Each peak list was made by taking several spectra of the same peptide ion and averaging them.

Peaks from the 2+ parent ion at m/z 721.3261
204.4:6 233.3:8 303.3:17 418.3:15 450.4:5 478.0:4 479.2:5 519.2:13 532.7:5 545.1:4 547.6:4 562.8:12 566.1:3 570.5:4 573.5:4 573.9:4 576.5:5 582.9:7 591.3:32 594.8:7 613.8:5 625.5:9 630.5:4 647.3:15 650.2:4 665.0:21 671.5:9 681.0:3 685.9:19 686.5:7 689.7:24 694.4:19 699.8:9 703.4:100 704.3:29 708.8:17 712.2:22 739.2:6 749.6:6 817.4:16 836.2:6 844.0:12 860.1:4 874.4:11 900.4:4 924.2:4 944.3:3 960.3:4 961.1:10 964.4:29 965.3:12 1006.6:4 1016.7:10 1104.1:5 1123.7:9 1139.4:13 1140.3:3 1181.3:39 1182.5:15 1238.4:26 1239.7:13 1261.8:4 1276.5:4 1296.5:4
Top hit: LFGC[+57.0215]M[+15.9949]NPSTDVGK (99%)
Formula: C60H96N16O21S2
Share of listed intensity explained: 58%
Source protein: Midasin (mdn1, O94248)
Protein's organism: Schizosaccharomyces pombe
Order not fixed by the main ion series: G12-K13
What each peak is: 233.3 = a2; 303.3 = y3; 418.3 = y4; 478.0 = b4; 519.2 = y5; 562.8 = y10²⁺; 591.3 = y11²⁺; 665.0 = y12²⁺; 703.4 = y7; 704.3 = y7 13C; 712.2 = p-H2O²⁺; 739.2 = b6; 817.4 = y8; 836.2 = b7; 964.4 = y9; 965.3 = y9 13C; 1139.4 = b10; 1140.3 = b10 13C; 1181.3 = y11; 1182.5 = y11 13C; 1238.4 = b11

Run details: The sample material stems from Schizosaccharomyces pombe. Frag. method: CID. Low-resolution MS/MS; allow 0.5 m/z on fragment masses.